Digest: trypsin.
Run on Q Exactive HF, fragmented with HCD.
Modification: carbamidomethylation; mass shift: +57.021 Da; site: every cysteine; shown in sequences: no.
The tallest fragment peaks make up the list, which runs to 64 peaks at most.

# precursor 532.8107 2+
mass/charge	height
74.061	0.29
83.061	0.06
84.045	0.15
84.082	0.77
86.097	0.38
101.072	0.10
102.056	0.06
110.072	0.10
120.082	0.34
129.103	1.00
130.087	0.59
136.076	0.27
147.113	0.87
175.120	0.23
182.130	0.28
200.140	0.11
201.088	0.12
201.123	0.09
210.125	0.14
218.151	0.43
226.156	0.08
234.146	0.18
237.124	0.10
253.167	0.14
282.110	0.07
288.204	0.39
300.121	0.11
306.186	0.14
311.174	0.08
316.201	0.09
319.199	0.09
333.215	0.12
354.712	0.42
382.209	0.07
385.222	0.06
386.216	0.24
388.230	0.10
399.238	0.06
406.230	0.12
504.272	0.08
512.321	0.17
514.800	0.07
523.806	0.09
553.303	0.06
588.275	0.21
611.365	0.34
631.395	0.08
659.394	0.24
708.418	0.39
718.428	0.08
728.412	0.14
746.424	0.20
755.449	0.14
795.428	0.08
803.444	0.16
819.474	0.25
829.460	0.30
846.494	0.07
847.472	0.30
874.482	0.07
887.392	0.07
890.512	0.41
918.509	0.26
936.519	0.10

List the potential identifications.
* LREIFSTAK (99%)

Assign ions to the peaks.
y1 147.113; y2 218.151; y3 319.199; y4 406.230; y5 553.303; y7 795.428; b3 399.238; b4 512.321; b5 659.394; b6 746.424; b7 847.472; b8 918.509; y1-18 129.103; y1-17 130.087; y2-18 200.140; y2-17 201.123; b2-17 253.167; b3-17 382.209; b6-18 728.412; b7-18 829.460; a5 631.395; a6 718.428; a7 819.474; a8 890.512; prec-18^2 523.806; T immonium 74.061; E-18 immonium 84.045; K-17 immonium 84.082; L/I immonium 86.097; E immonium 102.056; F immonium 120.082

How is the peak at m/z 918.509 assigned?
That's b8 at m/z 918.509, in other words the first 8 residues (LREIFSTA), charge 1+.

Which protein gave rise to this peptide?
Apolipoprotein B (APOB, A0A452SJS0, Ursus americanus), residues 414 to 422; the same sequence is also encoded elsewhere (other genes: 1).